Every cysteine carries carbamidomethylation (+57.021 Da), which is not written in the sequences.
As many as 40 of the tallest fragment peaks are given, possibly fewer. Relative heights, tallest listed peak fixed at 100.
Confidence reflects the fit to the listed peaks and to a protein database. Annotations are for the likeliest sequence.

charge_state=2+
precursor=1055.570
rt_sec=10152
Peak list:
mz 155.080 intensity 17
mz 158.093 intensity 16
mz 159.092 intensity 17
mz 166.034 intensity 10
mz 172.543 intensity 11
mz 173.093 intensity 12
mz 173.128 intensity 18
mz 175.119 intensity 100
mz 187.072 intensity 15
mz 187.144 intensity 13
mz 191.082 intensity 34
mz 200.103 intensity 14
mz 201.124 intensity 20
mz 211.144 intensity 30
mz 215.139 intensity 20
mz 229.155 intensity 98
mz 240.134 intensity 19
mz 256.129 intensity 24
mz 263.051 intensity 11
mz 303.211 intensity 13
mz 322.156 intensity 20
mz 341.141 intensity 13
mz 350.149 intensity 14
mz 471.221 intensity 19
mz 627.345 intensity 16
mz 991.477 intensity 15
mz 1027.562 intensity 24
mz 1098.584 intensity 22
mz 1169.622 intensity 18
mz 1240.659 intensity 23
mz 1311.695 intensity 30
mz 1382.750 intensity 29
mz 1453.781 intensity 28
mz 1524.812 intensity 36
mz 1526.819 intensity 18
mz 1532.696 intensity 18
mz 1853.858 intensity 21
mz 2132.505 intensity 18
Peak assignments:
y1+ +R: 175.12
y9+: 1027.56
y10+ +A: 1098.58
y11+ +A: 1169.62
y12+ +A: 1240.66
y13+ +A: 1311.70
y14+ +A: 1382.75
y15+ +A: 1453.78
y16+ +A: 1524.81
b2+ +AQ: 200.10
y1-NH3+: 158.09
Leading candidate: AQTATLAAAAAAAITNAVQPER (probable)
Molecular formula: C89H152N28O31; Calculated monoisotopic mass: 2109.1178 Da; Matched intensity: 38%; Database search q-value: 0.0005; Protein: Uncharacterized protein (CHLRE_15g636600v5, A0A2K3CWI5); Taxon: Chlamydomonas reinhardtii; Measured neutral mass: 2109.125 Da; Stretches of unproven order: A1-Q2, T3-L6, I14-E21

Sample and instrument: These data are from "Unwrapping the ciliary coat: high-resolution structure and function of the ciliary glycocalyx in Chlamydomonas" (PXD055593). The sample originates from Chlamydomonas reinhardtii. Sample details: strain: M32; genotype: wild type; material: isolated cilia. Digestion enzyme: trypsin. Spectra were recorded on Q Exactive HF using HCD fragmentation.